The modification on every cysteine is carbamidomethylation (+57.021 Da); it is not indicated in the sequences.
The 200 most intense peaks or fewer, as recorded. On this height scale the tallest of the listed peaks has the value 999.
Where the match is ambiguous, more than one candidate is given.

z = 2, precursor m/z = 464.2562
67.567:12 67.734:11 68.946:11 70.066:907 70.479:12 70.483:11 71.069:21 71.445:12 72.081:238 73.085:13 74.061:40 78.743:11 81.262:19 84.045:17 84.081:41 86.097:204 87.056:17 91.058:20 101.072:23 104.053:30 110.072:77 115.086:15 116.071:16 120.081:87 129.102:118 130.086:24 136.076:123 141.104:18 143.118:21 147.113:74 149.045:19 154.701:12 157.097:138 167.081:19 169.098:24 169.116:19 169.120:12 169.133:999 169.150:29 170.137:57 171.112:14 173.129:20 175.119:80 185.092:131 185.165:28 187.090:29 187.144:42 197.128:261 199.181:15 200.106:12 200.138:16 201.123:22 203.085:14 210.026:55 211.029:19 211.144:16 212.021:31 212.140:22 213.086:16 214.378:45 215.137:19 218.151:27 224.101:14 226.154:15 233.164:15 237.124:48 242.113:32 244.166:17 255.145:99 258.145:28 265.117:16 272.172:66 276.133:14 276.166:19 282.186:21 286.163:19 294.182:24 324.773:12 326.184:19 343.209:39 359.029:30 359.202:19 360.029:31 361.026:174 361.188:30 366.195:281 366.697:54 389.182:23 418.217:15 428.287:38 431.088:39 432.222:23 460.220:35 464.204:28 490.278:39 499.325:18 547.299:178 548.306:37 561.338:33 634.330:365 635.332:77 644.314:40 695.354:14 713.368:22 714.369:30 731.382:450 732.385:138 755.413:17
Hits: {"PVPSGFAPR": "99%"}
Modified residues: none
Elemental formula: C43H66N12O11
Precursor error: +0.5 ppm
Intensity explained: 69%
Taxon: Mus musculus
Measured neutral mass: 926.498 Da
Order taken from the database: P1-V2
Fragment matches:
70.066: immonium P
71.069: immonium P iso1
72.081: immonium V
73.085: immonium V iso1
120.081: immonium F
141.104: internal-AP-CO
157.097: internal-PS-CO
167.081: internal-PS-H2O
169.098: internal-AP
169.133: a2
170.137: a2 iso1
175.119: y1
185.092: internal-PS
197.128: b2
224.101: internal-PSG-H2O
242.113: internal-PSG
255.145: y2-NH3
272.172: y2
276.133: internal-GFA
276.166: b3-H2O
294.182: b3
326.184: y3-NH3
343.209: y3
366.195: y7^2+
366.697: y7^2+ iso1
389.182: internal-PSGF
460.220: internal-PSGFA
490.278: y4
547.299: y5
548.306: y5 iso1
634.330: y6
635.332: y6 iso1
713.368: y7-H2O
731.382: y7
732.385: y7 iso1

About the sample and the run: Organisms in this study: Bos taurus and Mus musculus. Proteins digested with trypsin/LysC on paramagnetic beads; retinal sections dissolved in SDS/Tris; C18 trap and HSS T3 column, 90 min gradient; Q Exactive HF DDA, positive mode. Experimental condition: material: retina serial section; section number: 4. The proteins had been digested by trypsin. Mass spectrometer: Q Exactive HF. Fragmentation method: HCD.